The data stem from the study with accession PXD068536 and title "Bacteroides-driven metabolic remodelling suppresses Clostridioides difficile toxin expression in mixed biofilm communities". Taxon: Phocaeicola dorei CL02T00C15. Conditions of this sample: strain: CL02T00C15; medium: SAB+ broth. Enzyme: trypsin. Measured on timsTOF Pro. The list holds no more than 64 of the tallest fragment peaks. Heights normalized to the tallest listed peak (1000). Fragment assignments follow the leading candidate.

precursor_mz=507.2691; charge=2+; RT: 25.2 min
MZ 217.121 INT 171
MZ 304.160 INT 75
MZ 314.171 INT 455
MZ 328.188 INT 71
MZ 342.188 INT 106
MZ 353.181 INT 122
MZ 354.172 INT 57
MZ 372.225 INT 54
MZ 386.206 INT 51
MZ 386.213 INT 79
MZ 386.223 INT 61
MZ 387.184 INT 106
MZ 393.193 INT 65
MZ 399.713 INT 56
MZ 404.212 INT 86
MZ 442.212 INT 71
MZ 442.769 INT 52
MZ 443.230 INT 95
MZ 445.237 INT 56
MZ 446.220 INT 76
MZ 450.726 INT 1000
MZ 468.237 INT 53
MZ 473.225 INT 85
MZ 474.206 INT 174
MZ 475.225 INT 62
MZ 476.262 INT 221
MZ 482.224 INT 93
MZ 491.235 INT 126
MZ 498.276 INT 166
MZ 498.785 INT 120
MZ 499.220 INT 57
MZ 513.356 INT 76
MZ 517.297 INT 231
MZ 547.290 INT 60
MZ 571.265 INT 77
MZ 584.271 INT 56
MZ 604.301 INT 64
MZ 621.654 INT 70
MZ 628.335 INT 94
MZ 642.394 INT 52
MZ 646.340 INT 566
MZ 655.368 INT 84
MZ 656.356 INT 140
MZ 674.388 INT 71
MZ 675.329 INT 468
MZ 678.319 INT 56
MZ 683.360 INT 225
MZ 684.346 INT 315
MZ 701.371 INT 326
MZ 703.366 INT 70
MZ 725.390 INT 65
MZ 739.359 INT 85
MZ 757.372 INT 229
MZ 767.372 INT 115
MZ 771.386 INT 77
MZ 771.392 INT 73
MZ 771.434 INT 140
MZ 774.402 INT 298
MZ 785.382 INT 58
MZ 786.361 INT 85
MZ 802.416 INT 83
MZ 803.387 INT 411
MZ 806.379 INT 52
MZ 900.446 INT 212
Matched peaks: 304.160 [y2]; 393.193 [y6-H2O 2+]; 442.212 [y7-NH3 2+]; 450.726 [y7 2+]; 468.237 [b4]; 675.329 [y5]; 785.382 [y6-H2O]; 786.361 [y6-NH3]; 803.387 [y6]; 900.446 [y7]
Leading candidate: IPQEEIER
ID confidence: very high
Also possible: -
Elemental formula: C43H72N12O16
Monoisotopic mass: 1012.5189 Da
Precursor error: +4.7 ppm
Explained intensity: 27%
Bond coverage: 5 of 7
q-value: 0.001
Residues whose order the peaks leave open: E5-I6, E7-R8